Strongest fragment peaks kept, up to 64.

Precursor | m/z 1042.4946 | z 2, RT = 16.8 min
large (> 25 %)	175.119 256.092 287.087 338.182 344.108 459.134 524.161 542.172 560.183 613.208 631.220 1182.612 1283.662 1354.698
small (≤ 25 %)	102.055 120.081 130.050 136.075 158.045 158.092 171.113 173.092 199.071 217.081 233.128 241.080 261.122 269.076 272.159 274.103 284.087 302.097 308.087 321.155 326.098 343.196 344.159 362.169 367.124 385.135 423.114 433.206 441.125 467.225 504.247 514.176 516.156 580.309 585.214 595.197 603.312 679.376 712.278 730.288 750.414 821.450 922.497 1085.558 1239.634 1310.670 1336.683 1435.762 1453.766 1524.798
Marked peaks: 175.119 (y1); 338.182 (y2); 467.225 (y3); 580.309 (y4); 679.376 (y5); 750.414 (y6); 821.450 (y7); 922.497 (y8); 1085.558 (y9); 1182.612 (y10); 1283.662 (y11); 1354.698 (y12); 1453.766 (y13); 1524.798 (y14); 158.045 (b1); 287.087 (b2); 344.108 (b3); 459.134 (b4); 560.183 (b5); 631.220 (b6); 730.288 (b7); 158.092 (y1-NH3); 321.155 (y2-NH3); 1336.683 (y12-H2O); 1435.762 (y13-H2O); 269.076 (b2-H2O); 326.098 (b3-H2O); 441.125 (b4-H2O); 542.172 (b5-H2O); 613.208 (b6-H2O); 712.278 (b7-H2O); 130.050 (a1); 171.113 (int(AV)); 173.092 (int(TA)); 199.071 (int(DT-H2O)); 217.081 (int(DT)); 233.128 (int(PY-CO)); 256.092 (int(GDT-H2O)); 261.122 (int(PY)); 272.159 (int(TAV)); 274.103 (int(GDT)); 284.087 (int(EGD-H2O)); 302.097 (int(EGD)); 343.196 (int(TAVA)); 344.159 (int(TPY-H2O)); 362.169 (int(TPY)); 433.206 (int(ATPY)); 504.247 (int(PYTAA)); 603.312 (int(PYTAAV)); 102.055 (imm. E); 136.075 (imm. Y)
Sequence: [Formyl]-EEGDTAVATPYTAAVLEYR [high]
Precursor error: +0.0 ppm; Explained intensity: 90%; Bonds covered: 18 of 18; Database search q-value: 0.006; Neutral mass: 2082.975 Da; Order taken from the database: none

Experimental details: Protein cleavage by trypsin. Instrument | Q Exactive.